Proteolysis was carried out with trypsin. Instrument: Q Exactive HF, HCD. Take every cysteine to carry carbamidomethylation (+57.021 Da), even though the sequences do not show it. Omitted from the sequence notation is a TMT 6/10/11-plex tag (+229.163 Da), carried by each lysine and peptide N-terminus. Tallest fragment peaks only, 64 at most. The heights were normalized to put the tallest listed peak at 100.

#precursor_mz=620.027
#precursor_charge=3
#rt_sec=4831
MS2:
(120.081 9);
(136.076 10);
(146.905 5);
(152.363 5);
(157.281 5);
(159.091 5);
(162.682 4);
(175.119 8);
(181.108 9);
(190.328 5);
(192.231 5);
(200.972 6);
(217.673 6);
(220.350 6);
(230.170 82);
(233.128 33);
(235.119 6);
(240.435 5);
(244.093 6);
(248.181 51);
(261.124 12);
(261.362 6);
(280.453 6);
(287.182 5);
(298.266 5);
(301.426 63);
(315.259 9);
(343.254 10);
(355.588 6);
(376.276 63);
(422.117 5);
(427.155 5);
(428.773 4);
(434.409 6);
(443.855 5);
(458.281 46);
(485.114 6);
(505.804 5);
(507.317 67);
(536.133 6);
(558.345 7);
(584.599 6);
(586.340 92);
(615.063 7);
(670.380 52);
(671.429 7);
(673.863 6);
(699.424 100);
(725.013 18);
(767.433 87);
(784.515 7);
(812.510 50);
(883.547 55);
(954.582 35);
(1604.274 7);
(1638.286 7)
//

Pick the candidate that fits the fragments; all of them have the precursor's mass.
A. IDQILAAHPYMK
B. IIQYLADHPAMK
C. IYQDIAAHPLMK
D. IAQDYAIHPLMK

It's A: IDQILAAHPYMK. Tally of matched b and y ions: 11 for A, 3 for B, 3 for C and 3 for D.

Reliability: 99%
Matched peaks: 376.28: y1 +K; 507.32: y2 +M; 670.38: y3 +Y; 767.43: y4 +P; 343.25: b1 +I; 458.28: b2 +D; 586.34: b3 +Q; 699.42: b4 +I; 812.51: b5 +L; 883.55: b6 +A; 954.58: b7 +A; 315.26: a1; 558.35: a3; 671.43: a4; 784.52: a5; 233.13: PY-CO internal; 235.12: HP internal; 244.09: DQ internal; 261.12: PY internal; 136.08: Y immonium; 230.17: intact tag